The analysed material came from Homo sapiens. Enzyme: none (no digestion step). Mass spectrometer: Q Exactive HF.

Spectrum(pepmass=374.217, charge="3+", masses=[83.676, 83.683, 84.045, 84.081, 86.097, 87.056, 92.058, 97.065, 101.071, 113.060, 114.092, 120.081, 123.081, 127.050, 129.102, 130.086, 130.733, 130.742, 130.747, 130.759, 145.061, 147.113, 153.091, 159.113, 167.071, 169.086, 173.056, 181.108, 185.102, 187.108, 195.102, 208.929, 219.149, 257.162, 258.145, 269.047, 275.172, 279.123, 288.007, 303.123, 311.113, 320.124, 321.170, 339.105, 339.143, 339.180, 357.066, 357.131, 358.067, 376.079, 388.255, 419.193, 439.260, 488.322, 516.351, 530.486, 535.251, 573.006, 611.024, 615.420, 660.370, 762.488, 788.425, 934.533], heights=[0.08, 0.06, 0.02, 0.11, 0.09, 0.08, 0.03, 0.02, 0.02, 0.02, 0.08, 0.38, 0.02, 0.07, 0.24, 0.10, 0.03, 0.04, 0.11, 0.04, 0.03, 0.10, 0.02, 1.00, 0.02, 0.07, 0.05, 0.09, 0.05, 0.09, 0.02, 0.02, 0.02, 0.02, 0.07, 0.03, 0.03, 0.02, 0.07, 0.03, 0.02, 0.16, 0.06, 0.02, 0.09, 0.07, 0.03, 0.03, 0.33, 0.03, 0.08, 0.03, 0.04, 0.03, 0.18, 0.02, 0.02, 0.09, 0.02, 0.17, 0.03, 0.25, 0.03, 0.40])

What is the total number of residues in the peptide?
It contains 10 residues.

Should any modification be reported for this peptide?
No.

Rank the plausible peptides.
SVGDFVKIQK - 99%

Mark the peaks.
imm Q-NH3 (84.045) | imm K-NH3 (84.081) | imm L/I (86.097) | imm Q (101.071) | imm F (120.081) | y1-H2O (129.102) | y1-NH3 (130.086) | internal-GD-CO (145.061) | y1 (147.113) | a2 (159.113) | internal-GD (173.056) | b2 (187.108) | y2-H2O (257.162) | y2-NH3 (258.145) | y2 (275.172) | internal-GDF (320.124) | y3 (388.255) | internal-VGDF (419.193) | y7++ (439.260) | internal-FVKI (488.322) | y4 (516.351) | y5 (615.420) | y6 (762.488) | y8 (934.533)

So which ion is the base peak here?
The m/z 159.113 peak is a2, meaning the first 2 residues (SV), charge 1+, minus CO.

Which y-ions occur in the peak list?
y1, y2, y3, y4, y5, y6, y7 and y8.

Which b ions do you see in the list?
b2.